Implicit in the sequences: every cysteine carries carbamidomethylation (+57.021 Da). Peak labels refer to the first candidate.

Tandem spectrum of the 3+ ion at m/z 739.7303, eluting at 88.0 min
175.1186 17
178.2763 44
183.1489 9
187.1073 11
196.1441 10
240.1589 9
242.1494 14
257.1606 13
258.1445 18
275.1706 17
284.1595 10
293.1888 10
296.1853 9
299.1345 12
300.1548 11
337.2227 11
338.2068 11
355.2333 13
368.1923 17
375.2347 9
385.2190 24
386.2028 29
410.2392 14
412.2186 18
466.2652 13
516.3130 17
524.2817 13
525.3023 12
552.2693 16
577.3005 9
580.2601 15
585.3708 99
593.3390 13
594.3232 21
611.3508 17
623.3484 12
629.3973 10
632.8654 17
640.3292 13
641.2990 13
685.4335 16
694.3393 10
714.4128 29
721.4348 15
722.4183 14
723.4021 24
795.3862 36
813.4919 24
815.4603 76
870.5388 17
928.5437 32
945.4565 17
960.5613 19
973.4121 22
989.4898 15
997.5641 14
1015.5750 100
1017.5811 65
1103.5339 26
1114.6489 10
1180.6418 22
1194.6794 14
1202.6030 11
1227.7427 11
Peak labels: y1 (175.1186); y3 (375.2347); y5 (585.3708); y5++ (293.1888); y6 (714.4128); y7 (815.4603); y8 (928.5437); y9 (1015.5750); y10 (1114.6489); b5 (580.2601); b9 (989.4898); b10 (1103.5339); b11 (1202.6030); y9-H2O (997.5641); a5 (552.2693); int PLAQ (410.2392); int PLAQN (524.2817); int PLAQNV (623.3484)
Sequences that fit:
1. YN(deam)STLPLAQNVSLTEPILSR: fairly confident
Mass error: +0.1 ppm | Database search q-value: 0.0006 | Species: Saccharomyces cerevisiae

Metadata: Sample source (organism): Saccharomyces cerevisiae. The sample: run type: fraction series; material: purified MCM2-7 double hexamer-Sld3/Sld7 protein complex; treatment: BS3 crosslinking; dose: 5 mM BS3; extract: tryptic peptides, size exclusion enriched crosslinked peptides; fraction: SEC fraction 10. The enzyme used for digestion was trypsin. The measurements were made on Orbitrap Fusion Lumos.